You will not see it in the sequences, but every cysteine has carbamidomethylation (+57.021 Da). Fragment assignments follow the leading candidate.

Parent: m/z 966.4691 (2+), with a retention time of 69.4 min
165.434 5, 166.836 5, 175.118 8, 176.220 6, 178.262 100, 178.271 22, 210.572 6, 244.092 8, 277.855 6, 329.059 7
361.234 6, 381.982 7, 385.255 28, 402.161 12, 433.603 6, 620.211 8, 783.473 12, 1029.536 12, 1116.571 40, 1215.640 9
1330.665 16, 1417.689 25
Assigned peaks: y1 at 175.118; int. QD at 244.092; y3 at 385.255; b4 at 402.161; y7 at 783.473; y9 at 1029.536; y10 at 1116.571; y11 at 1215.640; y12 at 1330.665; y13 at 1417.689
First choice: SAQDLSDVSMDEVGIPLR - very high
Modifications: none
Elemental formula: C80H134N22O31S
Calculated mass: 1930.9306 Da
Share of listed intensity explained: 48%
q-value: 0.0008
Protein match: Sorbin and SH3 domain containing 1 (SORBS1, A0A2I3M4U0)
Order not shown by the fragments: S1-D4, M10-D11, E12-I15, P16-L17

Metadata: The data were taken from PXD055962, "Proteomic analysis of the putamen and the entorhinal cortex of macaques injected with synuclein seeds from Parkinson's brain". Sample conditions: organism: Papio (baboon). Enzymatic digestion was performed using trypsin. Instrument used: Orbitrap Fusion Lumos. Fragmentation used: HCD.